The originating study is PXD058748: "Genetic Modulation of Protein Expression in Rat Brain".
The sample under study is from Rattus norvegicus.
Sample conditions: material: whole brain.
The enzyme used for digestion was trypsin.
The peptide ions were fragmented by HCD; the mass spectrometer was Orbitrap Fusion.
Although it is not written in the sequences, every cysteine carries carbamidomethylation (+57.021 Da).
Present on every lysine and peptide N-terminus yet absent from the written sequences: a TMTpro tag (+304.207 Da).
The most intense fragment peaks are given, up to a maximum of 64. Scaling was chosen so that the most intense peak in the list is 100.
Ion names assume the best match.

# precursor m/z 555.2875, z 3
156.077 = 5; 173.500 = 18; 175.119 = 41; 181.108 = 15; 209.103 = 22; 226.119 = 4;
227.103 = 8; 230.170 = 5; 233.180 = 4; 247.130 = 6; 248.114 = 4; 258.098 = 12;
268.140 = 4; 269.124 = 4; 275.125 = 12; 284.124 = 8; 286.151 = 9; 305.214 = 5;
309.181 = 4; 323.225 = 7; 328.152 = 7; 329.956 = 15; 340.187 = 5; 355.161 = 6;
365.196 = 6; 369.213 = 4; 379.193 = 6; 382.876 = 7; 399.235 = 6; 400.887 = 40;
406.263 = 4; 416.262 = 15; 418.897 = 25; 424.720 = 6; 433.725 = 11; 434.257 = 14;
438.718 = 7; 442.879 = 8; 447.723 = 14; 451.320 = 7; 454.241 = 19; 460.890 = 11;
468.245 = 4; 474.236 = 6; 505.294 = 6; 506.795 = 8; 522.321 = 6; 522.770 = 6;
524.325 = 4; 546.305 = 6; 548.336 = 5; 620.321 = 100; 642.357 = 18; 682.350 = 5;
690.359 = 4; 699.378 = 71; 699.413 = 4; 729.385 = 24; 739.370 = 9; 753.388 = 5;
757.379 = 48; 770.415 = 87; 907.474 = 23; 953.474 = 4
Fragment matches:
175.119: y1 +R
416.262: y3 +LQ
642.357: y5 +PE
699.378: y6 +G
770.415: y7 +A
907.474: y8 +H
454.241: y8++
522.770: y9++ +H
434.257: b1 +E
505.294: b2 +A
620.321: b3 +D
757.379: b4 +H
379.193: b4++
447.723: b5++ +H
286.151: y2-NH3
399.235: y3-NH3
682.350: y6-NH3
753.388: y7-NH3
739.370: b4-H2O
438.718: b5-H2O++
474.236: b6-H2O++
406.263: a1
729.385: a4
181.108: HA-CO internal
209.103: HA internal
226.119: AGP internal
227.103: PE internal
247.130: HH-CO internal
275.125: HH internal
284.124: GPE internal
340.187: PEL internal
355.161: AGPE internal
468.245: PELQ internal
305.214: tag ion
Potential peptides: {"EADHHAGPELQR": "99%"}
Calculated mass: 1662.8399 Da; Share of listed intensity explained: 71%; Backbone bonds with an ion: 9 of 11; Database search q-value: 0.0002; Protein's organism: Rattus norvegicus; Precursor neutral mass: 1662.841 Da; Order not fixed by the main ion series: P8-E9, L10-Q11